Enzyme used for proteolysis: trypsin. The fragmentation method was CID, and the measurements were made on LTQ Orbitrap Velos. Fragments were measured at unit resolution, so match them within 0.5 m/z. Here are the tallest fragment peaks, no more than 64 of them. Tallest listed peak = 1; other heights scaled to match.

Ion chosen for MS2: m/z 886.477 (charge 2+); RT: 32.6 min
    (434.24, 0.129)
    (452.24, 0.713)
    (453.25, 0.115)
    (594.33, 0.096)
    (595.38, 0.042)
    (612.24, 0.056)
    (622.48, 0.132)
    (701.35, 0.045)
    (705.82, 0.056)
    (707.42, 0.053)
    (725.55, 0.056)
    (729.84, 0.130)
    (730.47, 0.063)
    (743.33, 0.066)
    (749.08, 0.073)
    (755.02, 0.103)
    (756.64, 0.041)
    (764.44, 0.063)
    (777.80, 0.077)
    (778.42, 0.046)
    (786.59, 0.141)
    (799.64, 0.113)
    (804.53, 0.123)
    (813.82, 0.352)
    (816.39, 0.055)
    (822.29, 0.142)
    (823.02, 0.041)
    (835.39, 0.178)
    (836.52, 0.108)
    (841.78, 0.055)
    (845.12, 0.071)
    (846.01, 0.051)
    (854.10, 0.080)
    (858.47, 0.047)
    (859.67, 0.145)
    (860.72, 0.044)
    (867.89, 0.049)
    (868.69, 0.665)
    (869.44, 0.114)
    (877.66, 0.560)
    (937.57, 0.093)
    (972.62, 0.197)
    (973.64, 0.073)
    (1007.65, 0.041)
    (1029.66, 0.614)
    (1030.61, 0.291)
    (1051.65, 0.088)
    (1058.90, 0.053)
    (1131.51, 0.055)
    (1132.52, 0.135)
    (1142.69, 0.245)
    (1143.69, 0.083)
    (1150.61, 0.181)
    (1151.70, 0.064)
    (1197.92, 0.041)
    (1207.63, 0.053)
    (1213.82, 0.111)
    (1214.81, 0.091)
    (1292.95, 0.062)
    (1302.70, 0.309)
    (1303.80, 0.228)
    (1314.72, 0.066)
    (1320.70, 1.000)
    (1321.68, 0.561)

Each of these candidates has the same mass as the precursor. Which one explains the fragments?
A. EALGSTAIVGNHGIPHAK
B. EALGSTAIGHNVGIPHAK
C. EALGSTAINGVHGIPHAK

Which one? B, EALGSTAIGHNVGIPHAK. Matched b and y ions: 16 for A, 20 for B and 17 for C.

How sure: very strong, 99%
Fragment ions: 434.24 is y4-H2O+, 452.24 is y4+, 453.25 is y4+ isotope, 612.24 is b7-H2O+, 622.48 is y6+, 725.55 is b8-H2O+, 729.84 is y15++, 743.33 is b8+, 786.59 is y16++, 813.82 is b17++, 822.29 is y17++, 835.39 is y8+, 836.52 is y8+ isotope, 877.66 is precursor-H2O++, 937.57 is b10+, 972.62 is y9+, 973.64 is y9+ isotope, 1029.66 is y10+, 1030.61 is y10+ isotope, 1051.65 is b11+, 1132.52 is b12-H2O+, 1142.69 is y11+, 1143.69 is y11+ isotope, 1150.61 is b12+, 1151.70 is b12+ isotope, 1207.63 is b13+, 1213.82 is y12+, 1214.81 is y12+ isotope, 1302.70 is b14-H2O+, 1303.80 is b14-H2O+ isotope, 1314.72 is y13+, 1320.70 is b14+, 1321.68 is b14+ isotope